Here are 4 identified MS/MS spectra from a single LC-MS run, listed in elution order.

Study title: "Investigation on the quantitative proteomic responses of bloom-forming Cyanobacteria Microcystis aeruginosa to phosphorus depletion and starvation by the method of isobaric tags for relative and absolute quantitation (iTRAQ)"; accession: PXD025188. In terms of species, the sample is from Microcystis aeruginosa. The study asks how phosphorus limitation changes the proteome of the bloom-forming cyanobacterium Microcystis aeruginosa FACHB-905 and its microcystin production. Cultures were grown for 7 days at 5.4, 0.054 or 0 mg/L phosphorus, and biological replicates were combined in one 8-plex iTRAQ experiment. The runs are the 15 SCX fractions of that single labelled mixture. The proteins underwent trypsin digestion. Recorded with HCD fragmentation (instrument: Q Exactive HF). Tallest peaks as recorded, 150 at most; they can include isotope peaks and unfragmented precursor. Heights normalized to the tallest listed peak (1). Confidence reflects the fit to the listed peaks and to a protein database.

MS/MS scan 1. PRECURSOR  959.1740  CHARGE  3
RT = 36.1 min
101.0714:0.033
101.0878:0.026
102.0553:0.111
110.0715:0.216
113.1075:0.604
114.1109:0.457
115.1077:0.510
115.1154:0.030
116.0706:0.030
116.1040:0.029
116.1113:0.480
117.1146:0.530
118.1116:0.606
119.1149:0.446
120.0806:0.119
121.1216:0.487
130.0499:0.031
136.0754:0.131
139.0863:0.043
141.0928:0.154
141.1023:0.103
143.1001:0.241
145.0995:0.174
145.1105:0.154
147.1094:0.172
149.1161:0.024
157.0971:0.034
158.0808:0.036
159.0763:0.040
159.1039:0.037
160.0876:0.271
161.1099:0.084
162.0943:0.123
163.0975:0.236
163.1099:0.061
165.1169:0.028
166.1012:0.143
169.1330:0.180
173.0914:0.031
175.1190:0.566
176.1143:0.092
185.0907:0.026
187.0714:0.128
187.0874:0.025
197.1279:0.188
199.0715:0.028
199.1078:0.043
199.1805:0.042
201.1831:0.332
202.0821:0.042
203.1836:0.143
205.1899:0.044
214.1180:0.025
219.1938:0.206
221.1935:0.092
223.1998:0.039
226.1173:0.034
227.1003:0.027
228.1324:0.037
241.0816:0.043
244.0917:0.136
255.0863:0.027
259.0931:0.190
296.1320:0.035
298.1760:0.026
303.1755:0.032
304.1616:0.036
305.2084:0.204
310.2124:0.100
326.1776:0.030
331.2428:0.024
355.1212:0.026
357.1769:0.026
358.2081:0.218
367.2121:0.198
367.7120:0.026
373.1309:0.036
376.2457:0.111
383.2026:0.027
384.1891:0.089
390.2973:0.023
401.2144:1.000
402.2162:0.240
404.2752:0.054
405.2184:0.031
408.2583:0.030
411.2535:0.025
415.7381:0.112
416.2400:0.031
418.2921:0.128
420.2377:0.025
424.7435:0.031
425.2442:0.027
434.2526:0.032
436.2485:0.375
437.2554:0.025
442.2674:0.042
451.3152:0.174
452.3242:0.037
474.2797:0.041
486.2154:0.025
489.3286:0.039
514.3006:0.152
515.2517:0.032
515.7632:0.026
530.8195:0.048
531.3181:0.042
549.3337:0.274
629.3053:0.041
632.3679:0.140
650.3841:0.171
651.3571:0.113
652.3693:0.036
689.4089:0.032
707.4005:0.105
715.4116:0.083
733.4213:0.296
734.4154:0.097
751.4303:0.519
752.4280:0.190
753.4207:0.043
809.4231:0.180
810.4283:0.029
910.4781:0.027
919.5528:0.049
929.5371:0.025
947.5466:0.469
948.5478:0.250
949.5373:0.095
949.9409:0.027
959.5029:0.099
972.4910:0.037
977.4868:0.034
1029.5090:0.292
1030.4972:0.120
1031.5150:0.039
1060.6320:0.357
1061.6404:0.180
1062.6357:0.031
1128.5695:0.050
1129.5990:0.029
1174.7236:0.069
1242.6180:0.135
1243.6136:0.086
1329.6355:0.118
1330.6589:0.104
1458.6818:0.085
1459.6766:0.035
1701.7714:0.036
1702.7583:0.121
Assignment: [iTRAQ8plex]-MLTTPVLIGGEESGGVGYGTHIPER with an M+1 precursor
Confidence in the match: 99%
Modifications: an iTRAQ 8-plex tag on the N-terminus
Bonds covered: 19 of 24
From protein: Phosphoglucomutase/phosphomannomutase (MAE_44300, B0JTE9)
Ion assignments: {"102.0553": "imm(E)", "110.0715": "imm(H)", "113.1075": "tag reporter", "114.1109": "tag reporter", "115.1077": "tag reporter", "115.1154": "tag reporter", "116.1040": "tag reporter", "116.1113": "tag reporter", "117.1146": "tag reporter", "118.1116": "tag reporter", "119.1149": "tag reporter", "121.1216": "tag reporter", "136.0754": "imm(Y)", "157.0971": "internal GV", "159.0763": "internal GT", "169.1330": "internal PV-28", "175.1190": "y1", "187.0714": "internal GE", "197.1279": "internal PV", "199.1078": "internal TP", "202.0821": "internal SGG", "214.1180": "internal GGV", "227.1003": "internal PE", "228.1324": "internal IGG", "241.0816": "internal EE-18", "244.0917": "internal GGE", "259.0931": "internal EE", "296.1320": "internal GTH", "298.1760": "internal TPV", "304.1616": "y2", "310.2124": "internal PVL", "326.1776": "y5(2+)", "357.1769": "internal IGGE", "373.1309": "internal GGEE", "383.2026": "y3-18", "384.1891": "y3-17", "401.2144": "y3", "402.2162": "y3 13C", "405.2184": "y7(2+)", "408.2583": "a1", "436.2485": "b1", "437.2554": "b1 13C", "514.3006": "y4", "515.2517": "y9(2+)", "549.3337": "b2", "632.3679": "b3-18", "650.3841": "b3", "651.3571": "y5", "733.4213": "b4-18", "751.4303": "b4", "752.4280": "b4 13C", "809.4231": "y7", "810.4283": "y7 13C", "919.5528": "a6", "929.5371": "b6-18", "947.5466": "b6", "948.5478": "b6 13C", "972.4910": "y8", "1029.5090": "y9", "1060.6320": "b7", "1061.6404": "b7 13C", "1062.6357": "b7 13C2", "1128.5695": "y10", "1242.6180": "y12", "1243.6136": "y12 13C", "1329.6355": "y13", "1458.6818": "y14", "1459.6766": "y14 13C", "1701.7714": "y17"}

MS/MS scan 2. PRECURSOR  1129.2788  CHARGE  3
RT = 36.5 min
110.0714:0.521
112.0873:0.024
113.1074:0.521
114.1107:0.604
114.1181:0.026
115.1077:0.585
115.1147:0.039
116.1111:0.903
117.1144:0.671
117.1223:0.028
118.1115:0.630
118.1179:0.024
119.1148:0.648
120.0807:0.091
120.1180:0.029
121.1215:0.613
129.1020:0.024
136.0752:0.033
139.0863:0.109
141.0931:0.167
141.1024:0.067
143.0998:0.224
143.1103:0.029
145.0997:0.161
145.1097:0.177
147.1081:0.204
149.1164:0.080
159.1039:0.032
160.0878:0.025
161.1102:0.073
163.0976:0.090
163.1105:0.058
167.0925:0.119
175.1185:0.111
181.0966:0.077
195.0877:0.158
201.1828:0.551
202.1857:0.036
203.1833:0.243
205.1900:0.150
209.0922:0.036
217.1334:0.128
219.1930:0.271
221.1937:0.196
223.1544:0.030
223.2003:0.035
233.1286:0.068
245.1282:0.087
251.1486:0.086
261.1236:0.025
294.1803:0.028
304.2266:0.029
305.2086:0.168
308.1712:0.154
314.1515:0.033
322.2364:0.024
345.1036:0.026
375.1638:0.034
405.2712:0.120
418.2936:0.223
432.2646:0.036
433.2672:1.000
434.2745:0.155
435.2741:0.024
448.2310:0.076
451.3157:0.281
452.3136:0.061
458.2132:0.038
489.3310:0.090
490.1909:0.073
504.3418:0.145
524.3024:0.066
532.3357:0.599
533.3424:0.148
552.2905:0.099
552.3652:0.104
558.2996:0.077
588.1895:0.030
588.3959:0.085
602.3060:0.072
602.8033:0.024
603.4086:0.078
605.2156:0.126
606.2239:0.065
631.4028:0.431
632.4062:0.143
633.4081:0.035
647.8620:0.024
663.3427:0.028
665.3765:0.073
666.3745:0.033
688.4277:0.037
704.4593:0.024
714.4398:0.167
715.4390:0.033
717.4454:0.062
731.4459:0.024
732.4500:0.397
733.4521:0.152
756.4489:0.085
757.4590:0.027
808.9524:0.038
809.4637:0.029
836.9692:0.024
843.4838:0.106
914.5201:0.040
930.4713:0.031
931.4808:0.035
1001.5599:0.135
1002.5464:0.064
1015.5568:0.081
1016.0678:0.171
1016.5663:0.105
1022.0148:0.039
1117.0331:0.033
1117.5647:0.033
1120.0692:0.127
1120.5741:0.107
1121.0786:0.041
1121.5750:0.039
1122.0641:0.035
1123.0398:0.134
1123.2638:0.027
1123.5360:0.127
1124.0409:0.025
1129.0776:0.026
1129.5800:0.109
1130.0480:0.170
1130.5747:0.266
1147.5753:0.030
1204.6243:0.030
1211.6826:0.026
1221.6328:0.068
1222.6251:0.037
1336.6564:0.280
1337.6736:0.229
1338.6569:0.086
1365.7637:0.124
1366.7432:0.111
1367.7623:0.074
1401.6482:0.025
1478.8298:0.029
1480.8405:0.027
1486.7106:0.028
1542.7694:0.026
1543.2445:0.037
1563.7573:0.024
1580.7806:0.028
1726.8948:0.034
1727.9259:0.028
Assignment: [iTRAQ8plex]-QVVTPYNDDPFIGHLATPISASGFTK[iTRAQ8plex] with an M+2 precursor
Confidence in the match: 99%
Modifications: an iTRAQ 8-plex tag on the N-terminus and an iTRAQ 8-plex tag on K26
Bonds covered: 14 of 25
From protein: Photosystem I reaction center subunit XI (psaL, B0JT88)
Ion assignments: {"110.0714": "imm(H)", "113.1074": "tag reporter", "114.1107": "tag reporter", "114.1181": "tag reporter", "115.1077": "tag reporter", "115.1147": "tag reporter", "116.1111": "tag reporter", "117.1144": "tag reporter", "117.1223": "tag reporter", "118.1115": "tag reporter", "118.1179": "tag reporter", "119.1148": "tag reporter", "120.1180": "tag reporter", "121.1215": "tag reporter", "136.0752": "imm(Y)", "167.0925": "internal GH-28", "195.0877": "internal GH", "217.1334": "internal PF-28", "223.1544": "internal HL-28", "233.1286": "internal PY-28", "245.1282": "internal PF", "251.1486": "internal HL", "261.1236": "internal PY", "305.2086": "cleaved tag", "308.1712": "internal IGH", "345.1036": "internal NDD", "375.1638": "internal PYN", "405.2712": "a1", "433.2672": "b1", "434.2745": "b1 13C", "435.2741": "b1 13C2", "451.3157": "y1", "490.1909": "internal PYND", "504.3418": "a2", "532.3357": "b2", "533.3424": "b2 13C", "552.2905": "internal PFIGH", "552.3652": "y2", "603.4086": "a3", "605.2156": "internal PYNDD", "606.2239": "internal PYNDD 13C", "631.4028": "b3", "632.4062": "b3 13C", "633.4081": "b3 13C2", "647.8620": "y10-18(2+)", "665.3765": "internal PFIGHL", "666.3745": "internal PFIGHL 13C", "704.4593": "a4", "714.4398": "b4-18", "715.4390": "b4-18 13C", "732.4500": "b4", "733.4521": "b4 13C", "756.4489": "y4", "757.4590": "y4 13C", "808.9524": "y13-17(2+)", "836.9692": "y14-18(2+)", "843.4838": "y5", "914.5201": "y6", "1001.5599": "y7", "1015.5568": "y17-18(2+)", "1016.0678": "y17-17(2+)", "1016.5663": "y17-17(2+) 13C", "1211.6826": "y9", "1221.6328": "b8", "1336.6564": "b9", "1365.7637": "y11-18", "1366.7432": "y11-17", "1478.8298": "y12-18", "1563.7573": "b11-17", "1580.7806": "b11"}

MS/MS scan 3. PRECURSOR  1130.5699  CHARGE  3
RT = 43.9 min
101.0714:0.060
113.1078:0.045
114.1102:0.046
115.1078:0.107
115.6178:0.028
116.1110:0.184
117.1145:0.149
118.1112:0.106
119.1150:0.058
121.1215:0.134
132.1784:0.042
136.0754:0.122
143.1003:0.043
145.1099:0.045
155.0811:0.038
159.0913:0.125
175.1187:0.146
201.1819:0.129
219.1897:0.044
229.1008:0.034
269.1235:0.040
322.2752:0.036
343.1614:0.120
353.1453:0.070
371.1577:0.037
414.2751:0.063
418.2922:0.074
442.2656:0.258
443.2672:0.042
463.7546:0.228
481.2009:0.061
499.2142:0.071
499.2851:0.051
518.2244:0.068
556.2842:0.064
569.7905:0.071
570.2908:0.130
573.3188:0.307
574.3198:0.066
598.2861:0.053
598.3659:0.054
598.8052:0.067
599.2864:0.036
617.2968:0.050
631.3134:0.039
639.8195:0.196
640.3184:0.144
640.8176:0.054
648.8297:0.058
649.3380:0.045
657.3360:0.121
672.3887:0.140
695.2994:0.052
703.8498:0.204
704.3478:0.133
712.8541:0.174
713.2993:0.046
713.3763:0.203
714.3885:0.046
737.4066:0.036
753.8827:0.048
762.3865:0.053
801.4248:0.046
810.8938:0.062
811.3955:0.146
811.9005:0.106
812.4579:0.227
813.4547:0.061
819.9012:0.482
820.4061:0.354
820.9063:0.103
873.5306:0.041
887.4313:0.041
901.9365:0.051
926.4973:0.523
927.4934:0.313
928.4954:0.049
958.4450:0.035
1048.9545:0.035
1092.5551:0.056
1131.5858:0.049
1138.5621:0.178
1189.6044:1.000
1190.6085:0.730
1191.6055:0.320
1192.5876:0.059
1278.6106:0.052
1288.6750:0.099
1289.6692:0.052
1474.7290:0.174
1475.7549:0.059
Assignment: [iTRAQ8plex]-HGVDVNPDGTQVDYIWVPGSFEVPMVAR with an M+1 precursor
Confidence in the match: 99%
Modifications: an iTRAQ 8-plex tag on the N-terminus
Bonds covered: 19 of 27
From protein: 6,7-dimethyl-8-ribityllumazine synthase (ribH, B0JLM0)
Ion assignments: {"101.0714": "imm(Q)", "113.1078": "tag reporter", "114.1102": "tag reporter", "115.1078": "tag reporter", "116.1110": "tag reporter", "117.1145": "tag reporter", "118.1112": "tag reporter", "119.1150": "tag reporter", "121.1215": "tag reporter", "136.0754": "imm(Y)", "155.0811": "internal PG", "159.0913": "imm(W)", "175.1187": "y1", "229.1008": "internal PM", "343.1614": "internal QVD", "371.1577": "internal PDGT", "414.2751": "a1", "442.2656": "b1", "443.2672": "b1 13C", "463.7546": "b6(2+)", "499.2142": "internal PDGTQ", "499.2851": "b2", "518.2244": "internal PGSFE", "556.2842": "y5-17", "569.7905": "b8(2+)", "570.2908": "b8(2+) 13C", "573.3188": "y5", "574.3198": "y5 13C", "598.2861": "internal PDGTQV", "598.3659": "b3", "599.2864": "internal PDGTQV 13C", "639.8195": "b10-18(2+)", "640.3184": "b10-18(2+) 13C", "640.8176": "b10-18(2+) 13C2", "648.8297": "b10(2+)", "672.3887": "y6", "703.8498": "b11-18(2+)", "704.3478": "b11-18(2+) 13C", "712.8541": "b11(2+)", "713.3763": "b4", "753.8827": "b12-17(2+)", "762.3865": "b12(2+)", "801.4248": "y7", "810.8938": "b13-18(2+)", "811.3955": "b13-17(2+)", "811.9005": "b13-17(2+) 13C", "812.4579": "b5", "813.4547": "b5 13C", "819.9012": "b13(2+)", "820.4061": "b13(2+) 13C", "820.9063": "b13(2+) 13C2", "926.4973": "b6", "927.4934": "b6 13C", "928.4954": "b6 13C2", "1092.5551": "y10", "1138.5621": "b8", "1189.6044": "y11", "1190.6085": "y11 13C", "1191.6055": "y11 13C2", "1278.6106": "b10-18", "1288.6750": "y12", "1289.6692": "y12 13C", "1474.7290": "y13"}

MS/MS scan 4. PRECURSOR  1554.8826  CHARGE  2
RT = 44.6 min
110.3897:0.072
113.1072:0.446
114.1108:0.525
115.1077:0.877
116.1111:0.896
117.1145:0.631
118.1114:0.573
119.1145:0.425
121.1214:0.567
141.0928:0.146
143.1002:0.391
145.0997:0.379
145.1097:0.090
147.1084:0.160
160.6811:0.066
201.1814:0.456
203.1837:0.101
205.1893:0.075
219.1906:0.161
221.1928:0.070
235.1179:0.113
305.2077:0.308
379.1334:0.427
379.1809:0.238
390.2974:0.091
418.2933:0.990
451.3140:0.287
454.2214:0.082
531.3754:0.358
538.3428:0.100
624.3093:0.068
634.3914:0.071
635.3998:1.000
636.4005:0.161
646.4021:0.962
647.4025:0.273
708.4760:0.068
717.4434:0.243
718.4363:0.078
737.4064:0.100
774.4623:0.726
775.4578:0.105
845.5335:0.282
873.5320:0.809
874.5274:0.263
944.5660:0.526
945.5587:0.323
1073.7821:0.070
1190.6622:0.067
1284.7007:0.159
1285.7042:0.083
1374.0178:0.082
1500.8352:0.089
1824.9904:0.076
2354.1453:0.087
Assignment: [iTRAQ8plex]-LLDAGVAPQDIPLPHEFILEPSK[iTRAQ8plex] with an M+1 precursor
Confidence in the match: 99%
Modifications: an iTRAQ 8-plex tag on the N-terminus and an iTRAQ 8-plex tag on K23
Bonds covered: 12 of 22
From protein: Photosystem I P700 chlorophyll a apoprotein A1 (psaA, B0JUY0)
Ion assignments: {"113.1072": "tag reporter", "114.1108": "tag reporter", "115.1077": "tag reporter", "116.1111": "tag reporter", "117.1145": "tag reporter", "118.1114": "tag reporter", "119.1145": "tag reporter", "121.1214": "tag reporter", "235.1179": "internal PH", "390.2974": "a1", "418.2933": "b1", "451.3140": "y1", "531.3754": "b2", "538.3428": "y2", "624.3093": "internal PHEFI", "635.3998": "y3", "636.4005": "y3 13C", "646.4021": "b3", "647.4025": "b3 13C", "717.4434": "b4", "774.4623": "b5", "845.5335": "a6", "873.5320": "b6", "874.5274": "b6 13C", "944.5660": "b7", "1284.7007": "b10", "1285.7042": "b10 13C", "1500.8352": "y10", "1824.9904": "b15-17"}